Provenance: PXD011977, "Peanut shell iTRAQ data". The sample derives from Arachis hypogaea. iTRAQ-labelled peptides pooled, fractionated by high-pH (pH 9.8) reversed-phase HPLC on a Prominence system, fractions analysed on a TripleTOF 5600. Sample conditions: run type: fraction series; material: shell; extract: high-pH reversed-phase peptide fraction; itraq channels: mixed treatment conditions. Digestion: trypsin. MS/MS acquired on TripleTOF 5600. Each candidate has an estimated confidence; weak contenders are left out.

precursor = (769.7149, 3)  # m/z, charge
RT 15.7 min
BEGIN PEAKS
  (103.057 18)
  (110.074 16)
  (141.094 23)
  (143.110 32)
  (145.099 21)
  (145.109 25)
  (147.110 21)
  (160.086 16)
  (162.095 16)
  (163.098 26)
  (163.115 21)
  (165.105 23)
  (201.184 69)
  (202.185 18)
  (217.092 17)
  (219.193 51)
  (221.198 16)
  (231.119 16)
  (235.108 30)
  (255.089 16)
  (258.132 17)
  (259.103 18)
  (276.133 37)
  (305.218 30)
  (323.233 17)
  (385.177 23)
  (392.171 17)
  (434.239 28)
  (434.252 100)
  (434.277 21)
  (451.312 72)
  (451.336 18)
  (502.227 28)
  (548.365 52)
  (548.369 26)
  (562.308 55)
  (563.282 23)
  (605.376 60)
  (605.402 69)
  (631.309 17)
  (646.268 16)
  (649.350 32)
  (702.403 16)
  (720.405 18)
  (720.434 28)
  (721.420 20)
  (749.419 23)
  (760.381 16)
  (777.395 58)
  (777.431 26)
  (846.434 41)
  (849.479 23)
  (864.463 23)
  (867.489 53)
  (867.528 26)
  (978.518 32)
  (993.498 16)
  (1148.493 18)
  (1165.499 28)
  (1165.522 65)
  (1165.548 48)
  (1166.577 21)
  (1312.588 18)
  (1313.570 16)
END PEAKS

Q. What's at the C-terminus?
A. Lysine, symbol K.

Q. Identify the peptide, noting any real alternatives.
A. [iTRAQ8plex]-EQSQSEGDFQFDGPK[iTRAQ8plex], probability 0.99

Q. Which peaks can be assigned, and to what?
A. 451.312 y1 | 548.369 y2 | 605.402 y3 | 720.405 y4 | 867.489 y5 | 434.239 y5^2 | 434.252 b1 | 562.308 b2 | 649.350 b3 | 777.395 b4 | 993.498 b6 | 1165.522 b8 | 1312.588 b9 | 702.403 y4-18 | 849.479 y5-18 | 978.518 y6-17 | 760.381 b4-17 | 846.434 b5-18 | 1148.493 b8-17

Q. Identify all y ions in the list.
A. y1, y2, y3, y4 and y5.

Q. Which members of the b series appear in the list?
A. b1, b2, b3, b4, b6, b8 and b9.

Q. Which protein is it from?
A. C3H1-type domain-containing protein (Ahy_A03g010318, A0A445DLT5), residues 537 to 551.

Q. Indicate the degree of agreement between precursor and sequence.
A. The theoretical m/z is 769.7165, which gives an error of -2.1 ppm.